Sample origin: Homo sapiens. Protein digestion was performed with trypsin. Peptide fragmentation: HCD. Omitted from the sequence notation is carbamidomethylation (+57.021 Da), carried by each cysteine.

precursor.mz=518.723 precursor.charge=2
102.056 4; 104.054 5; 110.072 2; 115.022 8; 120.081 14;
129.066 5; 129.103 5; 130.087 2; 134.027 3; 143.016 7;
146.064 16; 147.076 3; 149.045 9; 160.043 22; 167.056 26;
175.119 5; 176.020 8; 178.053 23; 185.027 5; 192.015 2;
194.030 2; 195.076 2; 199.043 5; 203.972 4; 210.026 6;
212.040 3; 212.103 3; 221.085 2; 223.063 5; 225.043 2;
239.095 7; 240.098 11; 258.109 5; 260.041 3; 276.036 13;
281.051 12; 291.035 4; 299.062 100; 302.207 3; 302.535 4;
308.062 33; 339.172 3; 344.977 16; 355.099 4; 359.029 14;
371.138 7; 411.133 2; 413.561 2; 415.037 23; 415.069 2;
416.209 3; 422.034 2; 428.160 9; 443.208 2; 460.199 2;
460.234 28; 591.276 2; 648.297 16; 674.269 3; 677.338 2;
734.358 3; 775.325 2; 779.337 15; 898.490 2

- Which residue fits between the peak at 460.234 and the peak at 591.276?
  The interval measures 131.042 and matches methionine (M), residue mass 131.040.

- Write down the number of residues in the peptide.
  The peptide is 9 residues long.

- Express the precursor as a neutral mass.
  1035.431 Da, which is the difference m/z − 1.00728 multiplied by 2.

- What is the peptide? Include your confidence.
  EQMGMPMGR [very high, 99%]

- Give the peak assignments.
  * 460.234 = y4
* 648.297 = y6
* 779.337 = y7
* 240.098 = b2-H2O
* 428.160 = b4-H2O
* 371.138 = b3-H2O
* 175.119 = y1
* 104.054 = Imm-M
* 258.109 = b2
* 102.056 = a1
* 674.269 = b6
* 443.208 = y4-NH3
* 591.276 = y5

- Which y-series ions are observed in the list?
  y1, y4, y5, y6 and y7.

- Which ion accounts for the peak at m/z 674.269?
  m/z 674.269: b6, the first 6 residues (EQMGMP), charge 1+.